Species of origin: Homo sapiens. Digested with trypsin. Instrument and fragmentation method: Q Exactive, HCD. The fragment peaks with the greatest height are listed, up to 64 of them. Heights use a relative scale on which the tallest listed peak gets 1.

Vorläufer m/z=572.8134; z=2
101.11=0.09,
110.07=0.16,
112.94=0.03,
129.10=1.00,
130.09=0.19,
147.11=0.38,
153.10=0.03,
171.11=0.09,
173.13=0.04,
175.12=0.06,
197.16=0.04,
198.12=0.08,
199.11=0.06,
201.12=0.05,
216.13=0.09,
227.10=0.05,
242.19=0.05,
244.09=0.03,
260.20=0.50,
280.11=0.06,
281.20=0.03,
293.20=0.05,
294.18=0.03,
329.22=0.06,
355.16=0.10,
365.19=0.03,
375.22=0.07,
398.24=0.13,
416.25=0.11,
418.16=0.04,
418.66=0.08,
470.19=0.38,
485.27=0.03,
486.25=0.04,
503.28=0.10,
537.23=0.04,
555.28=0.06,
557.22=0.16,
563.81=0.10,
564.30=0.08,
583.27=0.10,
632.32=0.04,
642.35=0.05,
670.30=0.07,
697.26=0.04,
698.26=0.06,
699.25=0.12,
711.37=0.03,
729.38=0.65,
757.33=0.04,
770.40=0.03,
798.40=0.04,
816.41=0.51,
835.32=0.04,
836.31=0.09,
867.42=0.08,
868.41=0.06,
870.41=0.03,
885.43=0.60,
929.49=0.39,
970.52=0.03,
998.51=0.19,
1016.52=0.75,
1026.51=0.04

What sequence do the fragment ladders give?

At charge 2+, a precursor m/z of 572.8134 gives a neutral mass of 1143.612 Da.

y series read C-terminus first; origin at water plus a proton (19.018):
y1 147.11: +128.09 = K
y2 260.20: +113.09 = L/I
y3 375.22: +115.02 = D
y4 503.28: +128.06 = Q
y5 632.32: +129.04 = E
y6 729.38: +97.06 = P
y7 816.41: +87.03 = S
y8 929.49: +113.08 = L/I
y9 1016.52: +87.03 = S
Remaining mass between the last y ion and MH+: 128.10 = K

Stepping through the b ions from the N-terminus, beginning from a proton (1.007):
b2 216.13: +215.12 = a gap (could be K + S, in either order)
b3 329.22: +113.09 = L/I
b4 416.25: +87.03 = S
b 770.40: +354.15 = residues not identified by this step
b 885.43: +115.03 = D
b 998.51: +113.08 = L/I
From the final b ion to the full peptide (MH+, water subtracted): 128.10 = K

Spectrum assigned to KSLSPEQDIK (calc. 1143.614 Da). Note that the steps do not separate L from I.

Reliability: 99%
Assigned peaks:
mz,ion
147.11,y1
260.20,y2
375.22,y3
503.28,y4
632.32,y5
729.38,y6
365.19,y6^2
816.41,y7
929.49,y8
1016.52,y9
216.13,b2
329.22,b3
416.25,b4
770.40,b7
885.43,b8
998.51,b9
129.10,y1-H2O
130.09,y1-NH3
242.19,y2-H2O
485.27,y4-H2O
486.25,y4-NH3
711.37,y6-H2O
798.40,y7-H2O
198.12,b2-H2O
199.11,b2-NH3
398.24,b4-H2O
867.42,b8-H2O
868.41,b8-NH3
101.11,a1
970.52,a9
563.81,precursor-H2O^2
564.30,precursor-NH3^2
173.13,int(SL-CO)
201.12,int(SL)
227.10,int(PE)
244.09,int(QD)
355.16,int(PEQ)
470.19,int(PEQD)
583.27,int(PEQDI)